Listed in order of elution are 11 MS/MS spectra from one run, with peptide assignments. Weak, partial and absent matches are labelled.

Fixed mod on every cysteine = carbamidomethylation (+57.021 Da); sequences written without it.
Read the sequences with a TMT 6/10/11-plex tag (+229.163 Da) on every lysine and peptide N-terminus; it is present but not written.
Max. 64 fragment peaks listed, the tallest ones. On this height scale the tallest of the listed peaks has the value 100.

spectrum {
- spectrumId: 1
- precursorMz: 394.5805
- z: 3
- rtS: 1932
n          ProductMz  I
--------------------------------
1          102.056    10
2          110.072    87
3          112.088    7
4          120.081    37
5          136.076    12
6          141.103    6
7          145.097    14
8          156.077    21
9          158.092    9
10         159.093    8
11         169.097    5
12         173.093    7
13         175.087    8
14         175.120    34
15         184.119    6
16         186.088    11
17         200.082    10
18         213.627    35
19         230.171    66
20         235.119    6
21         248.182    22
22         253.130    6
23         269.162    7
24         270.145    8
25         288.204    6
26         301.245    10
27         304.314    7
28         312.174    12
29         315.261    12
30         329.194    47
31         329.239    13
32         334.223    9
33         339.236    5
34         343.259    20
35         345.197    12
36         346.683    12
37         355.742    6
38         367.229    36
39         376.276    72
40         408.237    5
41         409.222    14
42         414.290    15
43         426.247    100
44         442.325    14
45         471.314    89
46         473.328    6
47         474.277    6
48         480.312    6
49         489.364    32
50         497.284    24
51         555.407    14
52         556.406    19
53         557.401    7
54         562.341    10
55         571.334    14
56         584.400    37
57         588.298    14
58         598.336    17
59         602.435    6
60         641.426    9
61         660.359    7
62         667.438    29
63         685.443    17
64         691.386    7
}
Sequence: IAGITAPPGR
Confidence: 0.99
PTMs: only the fixed ones
Intensity explained: 51%
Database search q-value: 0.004
Cleavage: one end was not made by the enzyme
Fragment matches: imm R-17 = 112.09, AP-28 internal = 141.10, TA-28 internal = 145.10, y1-17 = 158.09, AP internal = 169.10, TA internal = 173.09, y1 = 175.12, y4^2+ = 213.63, intact tag = 230.17, TAP internal = 270.15, a1 = 315.26, y3 = 329.19, b1 = 343.26, y4-18 = 408.24, y4-17 = 409.22, b2 = 414.29, y4 = 426.25, b3 = 471.31, y5 = 497.28, a4 = 556.41, b4 = 584.40, y6 = 598.34, b5-18 = 667.44, b5 = 685.44

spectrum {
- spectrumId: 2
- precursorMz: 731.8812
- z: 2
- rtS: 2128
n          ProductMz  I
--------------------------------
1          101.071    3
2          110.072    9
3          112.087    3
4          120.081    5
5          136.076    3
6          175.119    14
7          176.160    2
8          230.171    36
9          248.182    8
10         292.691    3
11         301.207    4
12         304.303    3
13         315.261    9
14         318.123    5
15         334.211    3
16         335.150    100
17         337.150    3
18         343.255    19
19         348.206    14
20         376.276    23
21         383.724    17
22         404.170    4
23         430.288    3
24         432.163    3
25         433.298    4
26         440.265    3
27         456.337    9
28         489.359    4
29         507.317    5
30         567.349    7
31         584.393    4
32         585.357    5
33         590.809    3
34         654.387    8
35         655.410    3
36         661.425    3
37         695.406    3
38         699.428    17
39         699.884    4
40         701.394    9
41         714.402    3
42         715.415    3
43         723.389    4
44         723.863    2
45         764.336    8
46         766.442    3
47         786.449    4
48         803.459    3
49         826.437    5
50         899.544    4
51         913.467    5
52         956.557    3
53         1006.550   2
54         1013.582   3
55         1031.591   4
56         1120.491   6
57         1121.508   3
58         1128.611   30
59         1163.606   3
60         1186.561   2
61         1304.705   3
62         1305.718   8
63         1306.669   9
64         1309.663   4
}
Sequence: ILQDSLGGN(+0.98)CR
Confidence: 0.99
PTMs: deamidation on N9
Intensity explained: 55%
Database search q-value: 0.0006
Fragment matches: imm Q = 101.07, imm R-17 = 112.09, y1 = 175.12, intact tag = 230.17, a1 = 315.26, y2-17 = 318.12, y2 = 335.15, b1 = 343.26, y3-18 = 432.16, b2 = 456.34, b3 = 584.39, b4 = 699.43, y7 = 764.34, b5 = 786.45, b6 = 899.54, b7 = 956.56, b8 = 1013.58, y10 = 1120.49, b9 = 1128.61

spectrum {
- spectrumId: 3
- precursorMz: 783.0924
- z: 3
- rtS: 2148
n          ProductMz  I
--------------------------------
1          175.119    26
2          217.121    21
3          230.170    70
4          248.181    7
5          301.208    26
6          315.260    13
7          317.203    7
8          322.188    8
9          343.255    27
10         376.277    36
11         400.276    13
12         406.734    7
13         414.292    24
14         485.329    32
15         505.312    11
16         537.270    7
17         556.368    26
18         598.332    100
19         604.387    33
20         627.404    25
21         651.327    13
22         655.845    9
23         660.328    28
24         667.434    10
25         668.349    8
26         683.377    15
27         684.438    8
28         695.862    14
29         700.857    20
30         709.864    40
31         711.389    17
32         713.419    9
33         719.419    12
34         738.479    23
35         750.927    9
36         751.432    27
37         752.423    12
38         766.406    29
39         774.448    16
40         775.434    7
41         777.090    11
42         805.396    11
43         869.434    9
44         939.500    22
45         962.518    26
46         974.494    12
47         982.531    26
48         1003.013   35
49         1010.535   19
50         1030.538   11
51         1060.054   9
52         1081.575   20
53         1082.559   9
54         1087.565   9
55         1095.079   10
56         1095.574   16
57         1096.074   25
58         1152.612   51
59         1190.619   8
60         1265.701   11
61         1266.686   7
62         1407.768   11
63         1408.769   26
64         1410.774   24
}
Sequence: LGPLGAP(+15.99)GEDGRP(+15.99)GPP(+15.99)GSIGIR
Confidence: 0.70
Fragment matches: y1 = 175.12, intact tag = 230.17, a1 = 315.26, b1 = 343.26, b2 = 400.28, y8^2+ = 406.73, y12^2+ = 598.33, y13^2+ = 655.85, b5 = 667.43, b12^2+ = 683.38, b6 = 738.48, parent-18^3+ = 777.09, y16^2+ = 805.40, y18^2+ = 869.43, y20^2+ = 974.49, y10 = 982.53, y21^2+ = 1003.01, b20^2+ = 1030.54, b10 = 1152.61

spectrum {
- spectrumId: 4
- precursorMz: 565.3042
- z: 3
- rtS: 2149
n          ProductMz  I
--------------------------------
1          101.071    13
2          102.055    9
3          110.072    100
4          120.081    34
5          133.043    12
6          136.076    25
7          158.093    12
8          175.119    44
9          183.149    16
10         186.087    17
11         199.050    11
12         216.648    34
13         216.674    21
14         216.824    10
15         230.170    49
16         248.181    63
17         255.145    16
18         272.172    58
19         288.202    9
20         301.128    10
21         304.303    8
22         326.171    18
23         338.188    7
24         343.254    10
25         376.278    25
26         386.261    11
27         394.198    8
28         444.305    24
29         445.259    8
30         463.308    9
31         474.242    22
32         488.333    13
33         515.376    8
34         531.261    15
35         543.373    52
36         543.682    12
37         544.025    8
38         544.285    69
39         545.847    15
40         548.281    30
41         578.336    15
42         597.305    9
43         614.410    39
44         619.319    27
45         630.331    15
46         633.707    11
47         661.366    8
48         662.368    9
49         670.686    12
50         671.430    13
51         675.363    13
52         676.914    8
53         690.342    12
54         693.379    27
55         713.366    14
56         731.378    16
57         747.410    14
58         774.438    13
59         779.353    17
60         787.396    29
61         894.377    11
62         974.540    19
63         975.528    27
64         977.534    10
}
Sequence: SQFTITPGSEQ(+0.98)IR
Confidence: 0.65
Fragment matches: imm Q = 101.07, imm E = 102.06, imm F = 120.08, y1-17 = 158.09, y1 = 175.12, intact tag = 230.17, y2 = 288.20, y7^2+ = 394.20, b2 = 445.26, b4-18 = 675.36, y6 = 690.34, b4 = 693.38, y7 = 787.40

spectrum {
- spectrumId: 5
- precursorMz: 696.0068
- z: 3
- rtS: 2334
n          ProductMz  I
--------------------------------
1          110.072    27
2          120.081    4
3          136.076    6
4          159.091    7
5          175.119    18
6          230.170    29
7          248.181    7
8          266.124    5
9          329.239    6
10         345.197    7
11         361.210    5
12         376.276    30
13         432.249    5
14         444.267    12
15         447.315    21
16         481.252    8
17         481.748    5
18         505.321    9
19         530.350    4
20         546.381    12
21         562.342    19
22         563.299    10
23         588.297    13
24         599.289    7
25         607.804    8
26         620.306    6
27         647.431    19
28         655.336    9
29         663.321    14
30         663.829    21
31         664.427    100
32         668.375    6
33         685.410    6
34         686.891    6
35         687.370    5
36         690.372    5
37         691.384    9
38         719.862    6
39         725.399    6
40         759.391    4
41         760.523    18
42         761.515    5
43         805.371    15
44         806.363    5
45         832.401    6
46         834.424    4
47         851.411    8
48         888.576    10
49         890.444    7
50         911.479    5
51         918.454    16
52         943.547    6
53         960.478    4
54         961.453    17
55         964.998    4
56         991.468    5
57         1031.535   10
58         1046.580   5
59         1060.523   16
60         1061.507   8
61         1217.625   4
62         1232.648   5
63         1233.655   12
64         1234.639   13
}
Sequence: GW(+31.99)DQGLLGM(+15.99)CEGEK
Confidence: 0.25
Fragment matches: imm W = 159.09, intact tag = 230.17, y1 = 376.28, y2 = 505.32, y3 = 562.34, y4 = 691.38, b5 = 805.37, y5 = 851.41, b6 = 918.45, y7-64 = 991.47, b7 = 1031.54

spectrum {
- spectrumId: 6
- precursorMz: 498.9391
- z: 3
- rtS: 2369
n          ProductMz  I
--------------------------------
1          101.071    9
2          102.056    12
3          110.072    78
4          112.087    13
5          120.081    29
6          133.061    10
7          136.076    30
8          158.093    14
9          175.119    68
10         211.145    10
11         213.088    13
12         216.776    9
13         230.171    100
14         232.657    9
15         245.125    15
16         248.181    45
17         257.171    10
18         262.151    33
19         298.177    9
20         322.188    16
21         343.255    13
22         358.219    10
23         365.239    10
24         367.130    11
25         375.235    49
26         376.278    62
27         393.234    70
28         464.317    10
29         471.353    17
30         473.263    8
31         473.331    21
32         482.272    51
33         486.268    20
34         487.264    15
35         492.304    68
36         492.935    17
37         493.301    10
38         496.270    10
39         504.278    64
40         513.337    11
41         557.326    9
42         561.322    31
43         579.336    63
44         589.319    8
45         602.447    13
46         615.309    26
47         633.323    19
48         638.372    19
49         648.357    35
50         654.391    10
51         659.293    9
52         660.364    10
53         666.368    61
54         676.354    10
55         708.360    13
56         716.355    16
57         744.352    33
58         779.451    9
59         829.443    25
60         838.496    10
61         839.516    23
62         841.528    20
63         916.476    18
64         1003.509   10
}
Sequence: YVSSLT(-18.01)EEISR
Confidence: 0.85
PTMs: dehydration on T6
Intensity explained: 59%
Fragment matches: imm E = 102.06, imm R-17 = 112.09, imm Y = 136.08, y1-17 = 158.09, y1 = 175.12, T(-18.01)E internal = 213.09, intact tag = 230.17, y2-17 = 245.13, y2 = 262.15, a1 = 365.24, y3 = 375.24, b1 = 393.23, y4-18 = 486.27, b2 = 492.30, parent-18^3+ = 492.94, y4 = 504.28, b3-18 = 561.32, b3 = 579.34, y5-18 = 615.31, y5 = 633.32, a4 = 638.37, b4-18 = 648.36, b4 = 666.37, y6 = 716.36, b5 = 779.45, y7 = 829.44, y8 = 916.48, y9 = 1003.51

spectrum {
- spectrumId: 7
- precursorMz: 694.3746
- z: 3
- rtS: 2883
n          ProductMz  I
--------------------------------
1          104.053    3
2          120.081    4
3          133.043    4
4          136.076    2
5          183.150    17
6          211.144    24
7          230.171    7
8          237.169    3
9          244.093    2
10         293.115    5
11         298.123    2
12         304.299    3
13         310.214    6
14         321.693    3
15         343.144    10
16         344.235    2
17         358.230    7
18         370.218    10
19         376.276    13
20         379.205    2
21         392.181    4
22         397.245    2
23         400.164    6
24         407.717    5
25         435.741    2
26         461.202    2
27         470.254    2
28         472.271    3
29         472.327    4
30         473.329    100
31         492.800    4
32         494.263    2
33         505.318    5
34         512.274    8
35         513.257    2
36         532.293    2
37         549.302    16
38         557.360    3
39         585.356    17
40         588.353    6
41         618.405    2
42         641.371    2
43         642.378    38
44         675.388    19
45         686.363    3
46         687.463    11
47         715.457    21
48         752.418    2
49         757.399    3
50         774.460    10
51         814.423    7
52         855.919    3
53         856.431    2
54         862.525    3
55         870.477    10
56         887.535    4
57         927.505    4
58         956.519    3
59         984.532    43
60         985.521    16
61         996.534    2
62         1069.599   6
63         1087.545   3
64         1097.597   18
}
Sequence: STGGPGAGLCMFPLEK as its M+1 isotope
Confidence: 0.90
PTMs: only the fixed ones
Intensity explained: 16%
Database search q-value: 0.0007
Fragment matches: imm M = 104.05, imm F = 120.08, imm C(cam) = 133.04, intact tag = 230.17, y4^2+ = 358.23, y1 = 376.28, y2 = 505.32, b4 = 532.29, y3 = 618.41, b6 = 686.36, y4 = 715.46, b7 = 757.40, b8 = 814.42, y5 = 862.53, b9 = 927.51, b10 = 1087.55

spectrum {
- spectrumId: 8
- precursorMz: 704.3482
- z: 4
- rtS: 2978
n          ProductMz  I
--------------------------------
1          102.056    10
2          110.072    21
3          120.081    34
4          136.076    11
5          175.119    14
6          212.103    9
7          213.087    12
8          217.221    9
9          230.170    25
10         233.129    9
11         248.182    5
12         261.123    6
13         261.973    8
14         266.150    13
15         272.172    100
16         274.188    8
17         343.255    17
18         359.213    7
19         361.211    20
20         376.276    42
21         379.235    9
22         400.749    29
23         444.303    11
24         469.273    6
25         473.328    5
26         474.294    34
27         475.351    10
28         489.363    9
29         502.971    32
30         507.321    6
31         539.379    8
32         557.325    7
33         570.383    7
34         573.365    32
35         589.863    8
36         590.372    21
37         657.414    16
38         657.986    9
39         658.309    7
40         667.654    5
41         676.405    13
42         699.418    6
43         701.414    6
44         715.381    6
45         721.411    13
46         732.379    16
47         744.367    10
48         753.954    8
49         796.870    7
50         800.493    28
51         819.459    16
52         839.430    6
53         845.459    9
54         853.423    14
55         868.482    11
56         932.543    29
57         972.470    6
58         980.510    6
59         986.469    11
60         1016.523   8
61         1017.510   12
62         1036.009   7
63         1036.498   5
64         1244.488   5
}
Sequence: EPFELEAFYTNLHEVPYPDPR and a sodium ion in place of a proton (+21.982 Da), position not fixed by the fragments
Confidence: 0.40
Fragment matches: imm E = 102.06, imm H = 110.07, imm F = 120.08, imm Y = 136.08, y1 = 175.12, intact tag = 230.17, y2 = 272.17, b1 = 359.21, b4 = 732.38, y6 = 744.37, b5 = 845.46, y8 = 972.47, b14^2+ = 986.47, b15^2+ = 1036.01

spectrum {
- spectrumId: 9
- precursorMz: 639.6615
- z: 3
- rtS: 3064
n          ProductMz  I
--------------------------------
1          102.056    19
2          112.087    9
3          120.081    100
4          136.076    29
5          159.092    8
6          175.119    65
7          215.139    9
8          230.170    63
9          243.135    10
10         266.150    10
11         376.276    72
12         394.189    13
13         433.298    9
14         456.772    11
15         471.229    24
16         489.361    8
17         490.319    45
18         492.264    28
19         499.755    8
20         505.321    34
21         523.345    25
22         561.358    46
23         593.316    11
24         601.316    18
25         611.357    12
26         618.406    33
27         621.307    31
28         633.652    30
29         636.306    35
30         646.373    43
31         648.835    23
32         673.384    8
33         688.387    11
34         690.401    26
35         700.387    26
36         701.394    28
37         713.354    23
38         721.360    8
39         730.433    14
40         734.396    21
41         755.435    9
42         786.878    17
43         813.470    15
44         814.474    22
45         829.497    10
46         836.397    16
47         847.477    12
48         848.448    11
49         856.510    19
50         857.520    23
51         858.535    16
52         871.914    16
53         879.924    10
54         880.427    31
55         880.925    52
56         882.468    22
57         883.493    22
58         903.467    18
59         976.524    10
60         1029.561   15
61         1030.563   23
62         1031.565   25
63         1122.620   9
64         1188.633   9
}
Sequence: FDEILEASDGIMVAR, carrying a sodium ion in place of a proton (+21.982 Da) at an undetermined site
Confidence: 0.90
Fragment matches: imm E = 102.06, imm R-17 = 112.09, imm F = 120.08, y1 = 175.12, intact tag = 230.17, y9^2+ = 471.23, b2 = 492.26, a3 = 593.32, b3 = 621.31, parent-18^3+ = 633.65, y6 = 646.37, y12^2+ = 648.84, y13^2+ = 713.35, b4 = 734.40, b5 = 847.48, b6 = 976.52, b7-18 = 1029.56

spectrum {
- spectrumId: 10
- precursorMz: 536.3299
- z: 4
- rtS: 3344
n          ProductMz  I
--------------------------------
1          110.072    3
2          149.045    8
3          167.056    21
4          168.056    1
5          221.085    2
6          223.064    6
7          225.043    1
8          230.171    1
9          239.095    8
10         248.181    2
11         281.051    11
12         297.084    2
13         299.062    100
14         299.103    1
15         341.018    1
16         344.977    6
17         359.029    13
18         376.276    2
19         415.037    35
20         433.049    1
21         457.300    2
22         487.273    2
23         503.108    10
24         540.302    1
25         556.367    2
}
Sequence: NLVPLLLAPENLVEK and a sodium ion in place of a proton (+21.982 Da), position not fixed by the fragments
Confidence: 0.40
Fragment matches: intact tag = 230.17, y1 = 376.28, b2 = 457.30, y7^2+ = 540.30, b3 = 556.37

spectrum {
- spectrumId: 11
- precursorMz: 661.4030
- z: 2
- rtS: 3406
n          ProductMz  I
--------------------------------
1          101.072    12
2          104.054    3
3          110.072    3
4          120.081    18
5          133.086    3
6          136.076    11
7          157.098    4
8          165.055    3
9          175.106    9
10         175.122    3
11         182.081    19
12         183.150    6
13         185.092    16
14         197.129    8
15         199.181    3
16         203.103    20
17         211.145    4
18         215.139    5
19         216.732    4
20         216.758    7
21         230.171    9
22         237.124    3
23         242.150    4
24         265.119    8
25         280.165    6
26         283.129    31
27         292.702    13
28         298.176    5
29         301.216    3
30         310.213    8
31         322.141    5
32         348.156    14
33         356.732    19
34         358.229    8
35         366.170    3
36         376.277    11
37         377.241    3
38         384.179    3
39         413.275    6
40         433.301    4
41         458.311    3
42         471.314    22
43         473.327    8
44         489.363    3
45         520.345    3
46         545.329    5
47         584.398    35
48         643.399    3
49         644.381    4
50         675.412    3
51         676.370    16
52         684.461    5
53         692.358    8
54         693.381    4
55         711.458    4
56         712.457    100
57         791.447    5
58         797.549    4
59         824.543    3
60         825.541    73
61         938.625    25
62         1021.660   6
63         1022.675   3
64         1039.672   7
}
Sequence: QLLQLLTTY
Confidence: 0.99
PTMs: only the fixed ones
Intensity explained: 64%
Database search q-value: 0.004
Cleavage: one end was not made by the enzyme
Fragment matches: imm Q = 101.07, imm Y = 136.08, y1 = 182.08, TT-18 internal = 185.09, LT-18 internal = 197.13, TT internal = 203.10, LT internal = 215.14, intact tag = 230.17, LQ internal = 242.15, y2-18 = 265.12, y2 = 283.13, b1 = 358.23, y3-18 = 366.17, y3 = 384.18, b2 = 471.31, b3 = 584.40, a4 = 684.46, b4 = 712.46, a5 = 797.55, b5 = 825.54, b6 = 938.63, b7-18 = 1021.66, b7 = 1039.67

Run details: Material from Rattus norvegicus was analysed. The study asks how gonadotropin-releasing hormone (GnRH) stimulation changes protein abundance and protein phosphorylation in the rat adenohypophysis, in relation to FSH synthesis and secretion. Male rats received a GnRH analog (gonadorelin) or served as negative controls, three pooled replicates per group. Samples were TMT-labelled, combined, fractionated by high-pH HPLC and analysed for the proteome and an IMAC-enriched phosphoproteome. The sample: material: adenohypophysis; multiplexed conditions: negative control and GnRH (gonadorelin) treated. The digestion used trypsin. The spectra come from Q Exactive HF, and fragmentation was by HCD.